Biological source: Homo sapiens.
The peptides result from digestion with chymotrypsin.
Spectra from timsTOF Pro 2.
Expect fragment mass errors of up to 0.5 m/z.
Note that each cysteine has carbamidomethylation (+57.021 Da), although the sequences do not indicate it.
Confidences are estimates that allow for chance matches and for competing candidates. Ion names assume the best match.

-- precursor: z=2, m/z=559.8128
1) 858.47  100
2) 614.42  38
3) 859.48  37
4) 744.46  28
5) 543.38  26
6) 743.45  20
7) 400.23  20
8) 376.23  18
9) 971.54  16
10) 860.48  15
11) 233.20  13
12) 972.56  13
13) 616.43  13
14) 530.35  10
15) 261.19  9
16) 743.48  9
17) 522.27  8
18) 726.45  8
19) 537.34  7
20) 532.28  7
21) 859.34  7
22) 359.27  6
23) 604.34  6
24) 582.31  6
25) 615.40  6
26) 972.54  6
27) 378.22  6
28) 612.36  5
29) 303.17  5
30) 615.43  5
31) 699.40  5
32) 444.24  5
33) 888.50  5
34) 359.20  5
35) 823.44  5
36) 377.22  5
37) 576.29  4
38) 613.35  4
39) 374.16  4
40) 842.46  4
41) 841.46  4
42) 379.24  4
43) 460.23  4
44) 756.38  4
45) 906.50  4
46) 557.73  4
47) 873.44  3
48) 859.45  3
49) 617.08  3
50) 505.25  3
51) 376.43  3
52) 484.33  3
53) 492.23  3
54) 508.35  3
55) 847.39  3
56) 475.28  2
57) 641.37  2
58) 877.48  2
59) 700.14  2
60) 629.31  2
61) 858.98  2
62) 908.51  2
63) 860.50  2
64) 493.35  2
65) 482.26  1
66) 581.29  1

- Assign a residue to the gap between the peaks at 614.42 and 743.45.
  The match is glutamate (E): gap 129.03, residue mass 129.04.

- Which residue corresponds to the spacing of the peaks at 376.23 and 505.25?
  The gap equals 129.02 and corresponds to glutamate (E), which has a residue mass of 129.04.

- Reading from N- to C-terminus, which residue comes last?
  Leucine or isoleucine, L/I.

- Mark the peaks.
  y5	543.38
y6 +A	614.42
y7 +E	743.45
y8 +D	858.47
y9 +L	971.54
b2 +FL	261.19
b3 +D	376.23
b4 +E	505.25
b5 +A	576.29
y7-NH3	726.45
y8-NH3	841.46
b6-H2O	629.31
a2	233.20
y6 M+1	615.40
y9 M+1	972.54

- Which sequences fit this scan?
  1. FLDEAAARLL (99%)